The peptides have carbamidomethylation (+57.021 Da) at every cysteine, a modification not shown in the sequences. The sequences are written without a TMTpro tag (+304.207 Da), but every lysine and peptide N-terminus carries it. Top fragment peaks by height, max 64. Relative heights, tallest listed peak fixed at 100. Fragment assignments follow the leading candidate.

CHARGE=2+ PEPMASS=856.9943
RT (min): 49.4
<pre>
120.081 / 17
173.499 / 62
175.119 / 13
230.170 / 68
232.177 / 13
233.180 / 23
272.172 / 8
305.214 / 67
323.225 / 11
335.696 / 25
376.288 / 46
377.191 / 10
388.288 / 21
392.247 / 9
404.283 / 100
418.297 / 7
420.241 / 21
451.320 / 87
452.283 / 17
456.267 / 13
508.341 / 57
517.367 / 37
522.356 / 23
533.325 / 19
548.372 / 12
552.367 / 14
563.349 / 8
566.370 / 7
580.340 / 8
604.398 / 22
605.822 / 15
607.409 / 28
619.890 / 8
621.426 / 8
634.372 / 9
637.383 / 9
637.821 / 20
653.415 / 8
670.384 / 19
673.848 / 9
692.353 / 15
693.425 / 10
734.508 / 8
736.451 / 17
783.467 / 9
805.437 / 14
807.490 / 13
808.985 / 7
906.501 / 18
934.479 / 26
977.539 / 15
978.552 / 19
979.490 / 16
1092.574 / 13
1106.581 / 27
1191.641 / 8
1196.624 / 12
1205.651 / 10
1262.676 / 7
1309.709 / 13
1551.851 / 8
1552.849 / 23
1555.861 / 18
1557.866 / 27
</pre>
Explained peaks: y1 (451.320), y2 (508.341), y3 (607.409), y4 (736.451), y5 (807.490), y7 (978.552), y9 (1196.624), y10 (1309.709), b1 (404.283), b2 (517.367), b3 (604.398), b6 (906.501), b7 (977.539), b8 (1106.581), b9 (1205.651), b10 (1262.676), y8-NH3 (1092.574), a1 (376.288), whole tag (305.214)
Best match: VISMGNAEVGK (near certain)
Elemental formula: C62[13C]14H131N15[15N]4O22S | Mass error: -2.8 ppm | Measured neutral mass: 1711.974 Da | Residues the ladder does not order: G5-N6

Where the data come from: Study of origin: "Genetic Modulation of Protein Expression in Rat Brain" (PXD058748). The sample derives from Rattus norvegicus. Conditions of this sample: material: whole brain. The digest was prepared with trypsin. MS/MS on Orbitrap Fusion, fragmentation by HCD.